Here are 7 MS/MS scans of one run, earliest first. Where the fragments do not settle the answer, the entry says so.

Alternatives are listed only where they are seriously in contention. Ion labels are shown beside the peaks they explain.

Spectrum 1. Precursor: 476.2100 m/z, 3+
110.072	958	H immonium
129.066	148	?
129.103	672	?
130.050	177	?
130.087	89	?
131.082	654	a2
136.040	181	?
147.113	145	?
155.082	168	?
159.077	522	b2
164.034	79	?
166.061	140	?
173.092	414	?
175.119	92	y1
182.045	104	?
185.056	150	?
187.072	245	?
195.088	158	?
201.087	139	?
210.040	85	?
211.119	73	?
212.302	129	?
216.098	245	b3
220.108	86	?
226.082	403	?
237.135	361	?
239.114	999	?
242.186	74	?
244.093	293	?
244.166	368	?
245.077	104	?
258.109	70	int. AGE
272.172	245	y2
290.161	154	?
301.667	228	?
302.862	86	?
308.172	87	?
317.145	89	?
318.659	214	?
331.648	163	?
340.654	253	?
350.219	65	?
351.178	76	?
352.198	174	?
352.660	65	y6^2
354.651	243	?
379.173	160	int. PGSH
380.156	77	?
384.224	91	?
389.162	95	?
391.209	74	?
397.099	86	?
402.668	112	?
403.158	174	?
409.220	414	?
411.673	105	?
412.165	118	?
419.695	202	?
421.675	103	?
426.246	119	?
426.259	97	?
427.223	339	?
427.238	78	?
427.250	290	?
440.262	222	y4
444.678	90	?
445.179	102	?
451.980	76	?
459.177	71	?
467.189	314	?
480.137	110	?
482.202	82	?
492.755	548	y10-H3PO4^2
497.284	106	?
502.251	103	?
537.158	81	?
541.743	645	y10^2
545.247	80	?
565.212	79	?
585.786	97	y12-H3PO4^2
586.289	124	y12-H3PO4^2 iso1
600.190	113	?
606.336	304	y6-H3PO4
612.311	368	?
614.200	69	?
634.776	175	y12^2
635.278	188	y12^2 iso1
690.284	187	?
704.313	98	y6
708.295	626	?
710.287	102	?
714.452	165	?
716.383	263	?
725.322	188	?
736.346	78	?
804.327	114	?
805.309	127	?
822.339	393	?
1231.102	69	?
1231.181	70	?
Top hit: SAGEPGSHPS(+79.97)PAPR (prob. 99%)

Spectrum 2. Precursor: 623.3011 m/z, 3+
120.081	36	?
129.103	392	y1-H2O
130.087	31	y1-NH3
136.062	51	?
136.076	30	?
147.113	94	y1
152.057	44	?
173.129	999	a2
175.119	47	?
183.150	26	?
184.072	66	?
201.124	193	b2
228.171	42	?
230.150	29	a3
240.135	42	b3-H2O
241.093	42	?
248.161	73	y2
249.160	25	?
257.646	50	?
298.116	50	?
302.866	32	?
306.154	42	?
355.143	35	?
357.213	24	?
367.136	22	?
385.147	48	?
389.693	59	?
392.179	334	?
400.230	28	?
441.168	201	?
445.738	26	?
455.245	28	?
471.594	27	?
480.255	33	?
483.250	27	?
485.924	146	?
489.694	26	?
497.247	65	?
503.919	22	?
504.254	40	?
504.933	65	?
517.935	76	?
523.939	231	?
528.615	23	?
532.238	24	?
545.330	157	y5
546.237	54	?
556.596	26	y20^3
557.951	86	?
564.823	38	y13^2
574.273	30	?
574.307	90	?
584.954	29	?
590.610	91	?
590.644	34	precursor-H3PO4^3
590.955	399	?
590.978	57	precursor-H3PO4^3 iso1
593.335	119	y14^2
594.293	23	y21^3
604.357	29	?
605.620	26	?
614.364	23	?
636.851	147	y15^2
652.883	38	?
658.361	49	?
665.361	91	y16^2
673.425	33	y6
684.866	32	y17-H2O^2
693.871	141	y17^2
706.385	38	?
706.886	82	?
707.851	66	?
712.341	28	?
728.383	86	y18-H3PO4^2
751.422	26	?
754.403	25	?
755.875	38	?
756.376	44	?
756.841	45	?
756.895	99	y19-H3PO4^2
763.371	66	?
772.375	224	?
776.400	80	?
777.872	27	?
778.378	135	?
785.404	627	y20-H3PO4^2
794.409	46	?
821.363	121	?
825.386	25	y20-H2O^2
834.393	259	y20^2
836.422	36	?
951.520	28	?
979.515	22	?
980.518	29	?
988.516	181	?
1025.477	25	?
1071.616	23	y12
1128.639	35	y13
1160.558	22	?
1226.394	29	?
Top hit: SIGGS(+79.97)GGSGGGGGGGLKPSITK (prob. 99%)

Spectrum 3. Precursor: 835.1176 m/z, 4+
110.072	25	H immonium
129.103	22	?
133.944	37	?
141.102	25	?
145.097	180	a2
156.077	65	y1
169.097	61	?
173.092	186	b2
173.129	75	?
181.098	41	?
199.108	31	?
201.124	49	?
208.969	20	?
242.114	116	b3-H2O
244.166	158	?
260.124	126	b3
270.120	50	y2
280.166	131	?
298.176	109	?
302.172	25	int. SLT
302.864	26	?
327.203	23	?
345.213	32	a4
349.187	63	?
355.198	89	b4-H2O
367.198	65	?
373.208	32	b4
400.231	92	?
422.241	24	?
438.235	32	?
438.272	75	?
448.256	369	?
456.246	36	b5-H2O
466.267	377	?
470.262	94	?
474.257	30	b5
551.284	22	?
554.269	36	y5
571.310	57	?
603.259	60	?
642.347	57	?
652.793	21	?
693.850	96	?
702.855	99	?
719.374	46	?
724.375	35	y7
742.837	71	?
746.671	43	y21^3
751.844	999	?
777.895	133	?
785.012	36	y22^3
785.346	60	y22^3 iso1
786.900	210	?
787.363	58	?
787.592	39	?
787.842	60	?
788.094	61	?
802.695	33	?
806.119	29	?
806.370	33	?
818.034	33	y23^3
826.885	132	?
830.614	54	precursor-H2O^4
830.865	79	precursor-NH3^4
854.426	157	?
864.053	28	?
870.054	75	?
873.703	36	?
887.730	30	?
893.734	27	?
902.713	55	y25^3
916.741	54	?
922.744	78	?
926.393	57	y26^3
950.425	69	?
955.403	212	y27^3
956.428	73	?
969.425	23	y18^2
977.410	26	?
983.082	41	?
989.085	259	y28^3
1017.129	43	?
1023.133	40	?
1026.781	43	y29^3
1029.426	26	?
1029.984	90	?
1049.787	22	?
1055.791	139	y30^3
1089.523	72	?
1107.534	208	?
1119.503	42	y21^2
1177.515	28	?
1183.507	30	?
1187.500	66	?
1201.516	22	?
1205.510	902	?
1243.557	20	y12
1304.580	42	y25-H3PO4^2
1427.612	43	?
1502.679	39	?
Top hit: TASLTSAS(+79.97)SVDGSRPQAC(+57.02)THSESSEGLGQVNH (prob. 40%); else TASLTSASS(+79.97)VDGSRPQAC(+57.02)THSESSEGLGQVNH (prob. 40%); else TASLTS(+79.97)ASSVDGSRPQAC(+57.02)THSESSEGLGQVNH (prob. 10%)

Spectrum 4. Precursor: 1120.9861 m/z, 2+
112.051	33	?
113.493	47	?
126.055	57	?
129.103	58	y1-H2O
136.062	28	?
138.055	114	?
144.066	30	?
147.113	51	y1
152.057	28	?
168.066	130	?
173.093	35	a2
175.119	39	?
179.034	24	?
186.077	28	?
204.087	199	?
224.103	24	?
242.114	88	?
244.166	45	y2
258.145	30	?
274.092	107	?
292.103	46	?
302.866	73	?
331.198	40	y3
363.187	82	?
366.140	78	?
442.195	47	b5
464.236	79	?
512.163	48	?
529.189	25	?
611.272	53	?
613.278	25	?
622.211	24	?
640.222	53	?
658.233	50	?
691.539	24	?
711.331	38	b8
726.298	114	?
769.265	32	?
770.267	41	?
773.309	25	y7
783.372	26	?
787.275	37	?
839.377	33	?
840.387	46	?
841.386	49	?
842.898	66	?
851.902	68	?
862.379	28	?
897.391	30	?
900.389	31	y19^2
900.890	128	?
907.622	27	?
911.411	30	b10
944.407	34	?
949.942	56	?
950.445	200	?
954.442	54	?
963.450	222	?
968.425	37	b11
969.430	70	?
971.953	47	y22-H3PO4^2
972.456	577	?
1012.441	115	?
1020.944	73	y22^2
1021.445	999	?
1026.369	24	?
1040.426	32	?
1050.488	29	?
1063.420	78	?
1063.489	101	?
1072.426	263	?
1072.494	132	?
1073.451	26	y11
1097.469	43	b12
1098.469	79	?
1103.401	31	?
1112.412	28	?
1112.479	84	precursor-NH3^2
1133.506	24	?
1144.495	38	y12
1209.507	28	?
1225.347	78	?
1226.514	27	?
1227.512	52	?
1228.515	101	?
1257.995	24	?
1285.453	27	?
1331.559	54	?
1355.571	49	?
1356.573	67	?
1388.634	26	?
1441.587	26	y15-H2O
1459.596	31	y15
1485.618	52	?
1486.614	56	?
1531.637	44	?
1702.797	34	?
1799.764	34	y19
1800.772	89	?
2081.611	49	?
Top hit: AEPGSPTAAEGEAASAASSTS(+79.97)SPK (prob. 30%); else AEPGSPTAAEGEAASAASS(+79.97)TSSPK (prob. 25%); else AEPGSPTAAEGEAASAAS(+79.97)STSSPK (prob. 20%); else AEPGSPTAAEGEAASAASST(+79.97)SSPK (prob. 15%)

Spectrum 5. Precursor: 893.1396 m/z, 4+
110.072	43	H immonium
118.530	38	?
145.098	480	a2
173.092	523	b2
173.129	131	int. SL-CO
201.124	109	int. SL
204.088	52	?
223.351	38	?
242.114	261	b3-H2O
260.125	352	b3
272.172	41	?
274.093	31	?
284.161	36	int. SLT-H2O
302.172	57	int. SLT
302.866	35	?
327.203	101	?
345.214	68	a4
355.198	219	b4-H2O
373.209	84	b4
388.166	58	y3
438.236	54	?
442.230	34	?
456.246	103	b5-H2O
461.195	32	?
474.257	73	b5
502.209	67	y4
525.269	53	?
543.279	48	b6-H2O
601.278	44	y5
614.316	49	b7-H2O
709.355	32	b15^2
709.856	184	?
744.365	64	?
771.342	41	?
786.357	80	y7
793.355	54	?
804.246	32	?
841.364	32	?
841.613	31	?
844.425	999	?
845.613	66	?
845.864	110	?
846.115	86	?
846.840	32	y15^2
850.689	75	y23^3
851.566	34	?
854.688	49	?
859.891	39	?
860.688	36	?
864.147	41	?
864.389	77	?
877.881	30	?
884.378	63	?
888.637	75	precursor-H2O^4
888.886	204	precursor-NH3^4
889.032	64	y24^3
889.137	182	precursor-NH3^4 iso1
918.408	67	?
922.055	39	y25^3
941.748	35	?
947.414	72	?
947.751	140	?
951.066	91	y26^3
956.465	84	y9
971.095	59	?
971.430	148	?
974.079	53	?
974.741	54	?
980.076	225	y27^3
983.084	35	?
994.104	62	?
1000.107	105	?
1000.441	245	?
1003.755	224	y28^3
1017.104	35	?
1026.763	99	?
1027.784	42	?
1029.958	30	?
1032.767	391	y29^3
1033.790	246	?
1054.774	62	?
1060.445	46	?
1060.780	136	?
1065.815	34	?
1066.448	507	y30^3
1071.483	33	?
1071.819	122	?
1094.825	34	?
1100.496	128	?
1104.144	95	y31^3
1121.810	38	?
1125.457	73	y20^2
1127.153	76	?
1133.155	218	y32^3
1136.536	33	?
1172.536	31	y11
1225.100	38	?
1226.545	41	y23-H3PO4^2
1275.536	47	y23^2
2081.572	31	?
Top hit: TASLTSASSVDGSRPQAC(+57.02)THS(+79.97)ESSEGLGQVNHTM (prob. 45%); else TASLTSASSVDGSRPQAC(+57.02)THSES(+79.97)SEGLGQVNHTM (prob. 40%); else TASLTSASSVDGSRPQAC(+57.02)THSESS(+79.97)EGLGQVNHTM (prob. 5%); else TASLTSASSVDGSRPQAC(+57.02)T(+79.97)HSESSEGLGQVNHTM (prob. 5%)

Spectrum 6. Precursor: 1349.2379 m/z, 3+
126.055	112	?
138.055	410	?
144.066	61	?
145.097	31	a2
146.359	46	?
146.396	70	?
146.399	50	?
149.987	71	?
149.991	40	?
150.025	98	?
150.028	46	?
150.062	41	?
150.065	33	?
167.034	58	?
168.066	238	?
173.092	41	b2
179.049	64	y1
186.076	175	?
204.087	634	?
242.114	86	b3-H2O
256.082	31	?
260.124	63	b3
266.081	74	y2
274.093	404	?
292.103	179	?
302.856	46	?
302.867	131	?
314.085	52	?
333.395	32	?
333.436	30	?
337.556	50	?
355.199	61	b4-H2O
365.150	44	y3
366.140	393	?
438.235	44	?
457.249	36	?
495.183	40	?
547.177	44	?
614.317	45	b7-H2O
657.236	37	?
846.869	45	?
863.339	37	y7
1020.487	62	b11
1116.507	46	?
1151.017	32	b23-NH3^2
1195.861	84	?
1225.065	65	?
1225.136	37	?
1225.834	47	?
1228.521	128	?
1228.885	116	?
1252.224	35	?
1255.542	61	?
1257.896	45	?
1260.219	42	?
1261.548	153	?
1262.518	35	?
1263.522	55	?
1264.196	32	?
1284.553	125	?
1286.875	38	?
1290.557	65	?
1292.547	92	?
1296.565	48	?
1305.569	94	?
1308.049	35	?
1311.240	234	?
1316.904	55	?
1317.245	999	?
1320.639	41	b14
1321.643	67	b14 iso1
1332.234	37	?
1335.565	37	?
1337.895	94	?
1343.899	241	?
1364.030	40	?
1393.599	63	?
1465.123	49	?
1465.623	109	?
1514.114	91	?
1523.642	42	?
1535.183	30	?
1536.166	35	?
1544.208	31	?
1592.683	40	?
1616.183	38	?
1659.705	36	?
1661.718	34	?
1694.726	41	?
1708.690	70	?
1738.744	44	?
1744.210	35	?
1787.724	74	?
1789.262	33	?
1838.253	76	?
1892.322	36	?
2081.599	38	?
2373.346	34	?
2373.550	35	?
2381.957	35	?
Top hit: TASLTSASSVDGSRPQAC(+57.02)THSESS(+79.97)EGLGQVNHTMEVSC(+57.02) at M+1 (prob. 20%); else TASLTSASSVDGSRPQAC(+57.02)THS(+79.97)ESSEGLGQVNHTMEVSC(+57.02) at M+1 (prob. 15%); else TASLTSASSVDGSRPQAC(+57.02)THSES(+79.97)SEGLGQVNHTMEVSC(+57.02) at M+1 (prob. 15%); else TASLTSASSVDGSRPQAC(+57.02)T(+79.97)HSESSEGLGQVNHTMEVSC(+57.02) at M+1 (prob. 5%)

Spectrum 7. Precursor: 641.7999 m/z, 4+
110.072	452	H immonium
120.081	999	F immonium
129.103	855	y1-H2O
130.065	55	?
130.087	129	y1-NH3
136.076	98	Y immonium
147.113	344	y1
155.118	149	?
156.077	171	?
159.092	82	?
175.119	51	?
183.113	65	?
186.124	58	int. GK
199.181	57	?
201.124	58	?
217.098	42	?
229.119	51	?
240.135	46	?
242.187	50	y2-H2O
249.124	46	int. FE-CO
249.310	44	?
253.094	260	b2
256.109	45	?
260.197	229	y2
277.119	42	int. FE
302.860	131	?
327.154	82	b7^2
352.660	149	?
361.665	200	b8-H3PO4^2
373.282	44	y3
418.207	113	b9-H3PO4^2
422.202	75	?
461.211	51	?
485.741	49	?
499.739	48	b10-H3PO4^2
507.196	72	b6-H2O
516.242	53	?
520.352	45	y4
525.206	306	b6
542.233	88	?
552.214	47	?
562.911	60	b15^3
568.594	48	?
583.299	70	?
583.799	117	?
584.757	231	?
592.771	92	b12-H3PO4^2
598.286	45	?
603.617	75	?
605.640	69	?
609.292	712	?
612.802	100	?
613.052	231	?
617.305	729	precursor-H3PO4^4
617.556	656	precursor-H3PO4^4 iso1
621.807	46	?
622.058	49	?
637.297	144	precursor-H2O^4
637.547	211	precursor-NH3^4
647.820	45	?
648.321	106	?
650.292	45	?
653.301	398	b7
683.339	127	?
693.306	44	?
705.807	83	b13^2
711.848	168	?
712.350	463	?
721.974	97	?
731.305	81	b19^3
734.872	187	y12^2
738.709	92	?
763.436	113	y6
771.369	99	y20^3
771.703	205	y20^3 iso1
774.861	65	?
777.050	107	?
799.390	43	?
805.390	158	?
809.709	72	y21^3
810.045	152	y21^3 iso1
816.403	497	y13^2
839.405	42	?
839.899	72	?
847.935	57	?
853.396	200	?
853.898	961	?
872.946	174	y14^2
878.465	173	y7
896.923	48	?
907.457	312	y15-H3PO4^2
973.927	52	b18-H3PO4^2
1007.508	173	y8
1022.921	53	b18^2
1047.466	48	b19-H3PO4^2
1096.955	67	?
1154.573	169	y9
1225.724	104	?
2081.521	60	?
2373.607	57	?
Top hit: HN(+0.98)GTGGKS(+79.97)IYGEKFEDENFILK (prob. 90%)

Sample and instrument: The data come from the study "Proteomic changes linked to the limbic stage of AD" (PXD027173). The material is from Homo sapiens. The peptides come from proteins digested with trypsin. Fragmentation: HCD; instrument: Q Exactive HF.